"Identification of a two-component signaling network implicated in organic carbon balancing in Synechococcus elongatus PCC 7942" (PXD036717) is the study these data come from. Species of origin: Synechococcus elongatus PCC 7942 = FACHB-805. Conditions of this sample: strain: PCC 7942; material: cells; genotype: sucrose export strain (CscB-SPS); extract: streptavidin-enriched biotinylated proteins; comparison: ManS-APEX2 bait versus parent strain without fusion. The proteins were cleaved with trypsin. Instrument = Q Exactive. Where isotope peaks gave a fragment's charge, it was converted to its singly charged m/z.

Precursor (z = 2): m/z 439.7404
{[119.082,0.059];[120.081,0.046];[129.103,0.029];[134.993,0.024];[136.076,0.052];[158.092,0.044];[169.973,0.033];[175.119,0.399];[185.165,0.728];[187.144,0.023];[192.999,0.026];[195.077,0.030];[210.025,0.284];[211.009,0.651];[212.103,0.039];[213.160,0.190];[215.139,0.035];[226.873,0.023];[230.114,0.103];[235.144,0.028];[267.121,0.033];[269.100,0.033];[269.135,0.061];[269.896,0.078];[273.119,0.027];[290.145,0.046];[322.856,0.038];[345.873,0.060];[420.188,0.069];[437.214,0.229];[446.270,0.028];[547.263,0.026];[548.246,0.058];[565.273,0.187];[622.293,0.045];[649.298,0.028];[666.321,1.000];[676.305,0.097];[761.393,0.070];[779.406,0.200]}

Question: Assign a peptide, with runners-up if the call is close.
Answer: VLTQFDR [secure]

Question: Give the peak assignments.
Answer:
- 666.321: y5
- 185.165: a2
- 175.119: y1
- 437.214: y3
- 779.406: y6
- 213.160: b2
- 565.273: y4
- 230.114: int. TQ
- 761.393: y6-H2O
- 420.188: y3-NH3
- 548.246: y4-NH3
- 290.145: y2
- 120.081: F immonium
- 158.092: y1-NH3
- 212.103: int. TQ-H2O
- 215.139: int. LT
- 649.298: y5-NH3
- 273.119: y2-NH3
- 547.263: y4-H2O
- 187.144: int. LT-CO